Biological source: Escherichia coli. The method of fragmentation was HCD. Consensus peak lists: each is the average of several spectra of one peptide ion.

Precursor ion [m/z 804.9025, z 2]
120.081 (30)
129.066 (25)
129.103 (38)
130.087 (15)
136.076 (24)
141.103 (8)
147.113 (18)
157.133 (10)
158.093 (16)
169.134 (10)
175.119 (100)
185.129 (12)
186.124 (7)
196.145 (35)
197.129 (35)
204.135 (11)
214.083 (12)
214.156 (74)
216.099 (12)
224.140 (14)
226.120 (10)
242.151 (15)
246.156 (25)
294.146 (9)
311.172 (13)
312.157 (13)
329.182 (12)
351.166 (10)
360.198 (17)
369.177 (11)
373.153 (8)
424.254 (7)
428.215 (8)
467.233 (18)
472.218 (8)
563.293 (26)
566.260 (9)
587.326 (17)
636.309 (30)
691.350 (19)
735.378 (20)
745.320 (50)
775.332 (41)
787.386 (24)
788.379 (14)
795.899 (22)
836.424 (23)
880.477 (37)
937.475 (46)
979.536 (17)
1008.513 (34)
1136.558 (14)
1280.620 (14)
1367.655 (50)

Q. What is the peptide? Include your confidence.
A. QISGSQATTVFNEAR
P(correct): 0.99

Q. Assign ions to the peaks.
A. y1 = 175.119, a2 = 214.156, y13 = 1367.655, y8 = 937.475, y9 = 1008.513, immonium F = 120.081, y5 = 636.309, y2 = 246.156, y7 = 836.424, parent-H2O++ = 795.899, y6 = 735.378, y1-NH3 = 158.093, b2 = 242.151, b2-H2O = 224.140, y12 = 1280.620, y10 = 1136.558, b3-NH3 = 312.157, b3-H2O = 311.172, internal SQ = 216.099, b3 = 329.182, b4-NH3 = 369.177, y4-NH3 = 472.218